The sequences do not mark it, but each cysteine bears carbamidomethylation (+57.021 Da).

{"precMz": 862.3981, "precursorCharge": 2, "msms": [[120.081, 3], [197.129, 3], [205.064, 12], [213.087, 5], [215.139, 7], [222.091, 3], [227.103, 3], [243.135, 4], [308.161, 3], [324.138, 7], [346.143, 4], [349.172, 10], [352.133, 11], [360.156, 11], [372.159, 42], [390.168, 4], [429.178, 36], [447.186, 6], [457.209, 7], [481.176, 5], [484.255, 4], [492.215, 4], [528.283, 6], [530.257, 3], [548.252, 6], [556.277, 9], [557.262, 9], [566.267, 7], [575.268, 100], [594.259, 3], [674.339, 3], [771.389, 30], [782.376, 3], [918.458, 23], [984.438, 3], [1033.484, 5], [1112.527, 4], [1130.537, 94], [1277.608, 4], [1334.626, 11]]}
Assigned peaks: {"y3": 349.172, "y5": 575.268, "y6": 674.339, "y7": 771.389, "y8": 918.458, "y9": 1033.484, "y10": 1130.537, "y11": 1277.608, "y12": 1334.626, "b2": 243.135, "b3": 390.168, "b4": 447.186, "b5": 594.259, "y5-H2O": 557.262, "y10-H2O": 1112.527, "b3-H2O": 372.159, "b4-H2O": 429.178, "a2": 215.139, "a5": 566.267, "int. PV": 197.129, "int. M[Oxidation]G": 205.064, "int. PD": 213.087, "int. PE": 227.103, "int. M[Oxidation]GF": 352.133, "int. FPD": 360.156, "int. PDFP": 457.209, "int. PDFPV": 556.277, "Imm-F": 120.081}
What it could be: {"EIM[Oxidation]GFPDFPVPESDK": "99%"}
Precursor error: +0.3 ppm; Intensity explained: 90%; Bond coverage: 10 of 14; Neutral mass: 1722.782 Da; Order not shown by the fragments: E1-I2, P11-E12, S13-K15

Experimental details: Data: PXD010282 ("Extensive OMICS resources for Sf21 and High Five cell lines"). The study covers Spodoptera frugiperda and Trichoplusia ni. The sample: strain: High Five; material: cells; extract: tryptic peptides, high pH reversed-phase prefractionated; method: MaxQuant Andromeda peak list, HCD FTMS. Enzyme used for proteolysis: trypsin. Fragments with a clear isotope pattern were recalculated as singly charged ions.